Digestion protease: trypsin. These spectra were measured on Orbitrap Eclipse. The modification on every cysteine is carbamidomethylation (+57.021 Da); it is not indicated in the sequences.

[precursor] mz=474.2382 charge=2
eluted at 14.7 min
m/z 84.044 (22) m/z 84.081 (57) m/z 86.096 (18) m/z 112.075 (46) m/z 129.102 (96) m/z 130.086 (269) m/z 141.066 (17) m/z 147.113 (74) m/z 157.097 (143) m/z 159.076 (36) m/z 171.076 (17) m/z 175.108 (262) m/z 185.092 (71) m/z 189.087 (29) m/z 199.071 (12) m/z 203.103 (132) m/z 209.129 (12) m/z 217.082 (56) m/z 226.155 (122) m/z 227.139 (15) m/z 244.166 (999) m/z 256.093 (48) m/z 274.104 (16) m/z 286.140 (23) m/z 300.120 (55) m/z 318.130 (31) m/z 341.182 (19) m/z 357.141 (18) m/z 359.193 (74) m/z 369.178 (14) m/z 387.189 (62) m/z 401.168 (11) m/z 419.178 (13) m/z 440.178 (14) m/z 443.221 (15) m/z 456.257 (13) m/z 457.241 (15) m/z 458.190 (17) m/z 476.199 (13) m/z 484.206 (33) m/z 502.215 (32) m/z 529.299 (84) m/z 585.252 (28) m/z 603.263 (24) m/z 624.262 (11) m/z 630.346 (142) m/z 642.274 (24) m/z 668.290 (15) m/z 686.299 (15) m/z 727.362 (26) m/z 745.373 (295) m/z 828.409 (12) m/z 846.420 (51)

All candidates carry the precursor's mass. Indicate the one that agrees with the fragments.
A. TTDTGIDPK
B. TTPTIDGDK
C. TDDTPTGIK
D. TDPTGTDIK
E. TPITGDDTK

Answer: A
Totals of matched b and y ions: 11 for A, 4 for B, 3 for C, 3 for D and 2 for E.

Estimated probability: 0.99
Peak identities: 84.081 = imm K-NH3, 86.096 = imm L/I, 129.102 = y1-H2O+, 130.086 = y1-NH3+, 141.066 = internal TG-H2O, 147.113 = y1+, 159.076 = internal TG, 175.108 = a2+, 185.092 = b2-H2O+, 189.087 = internal TD-CO, 199.071 = internal TD-H2O, 203.103 = b2+, 217.082 = internal TD, 226.155 = y2-H2O+, 227.139 = y2-NH3+, 244.166 = y2+, 256.093 = internal DTG-H2O, 274.104 = internal DTG, 286.140 = internal GID, 300.120 = b3-H2O+, 318.130 = b3+, 341.182 = y3-H2O+, 359.193 = y3+, 387.189 = internal DTGI, 401.168 = b4-H2O+, 419.178 = b4+, 458.190 = b5-H2O+, 476.199 = b5+, 529.299 = y5+, 630.346 = y6+, 686.299 = b7-H2O+, 727.362 = y7-H2O+, 745.373 = y7+, 828.409 = y8-H2O+, 846.420 = y8+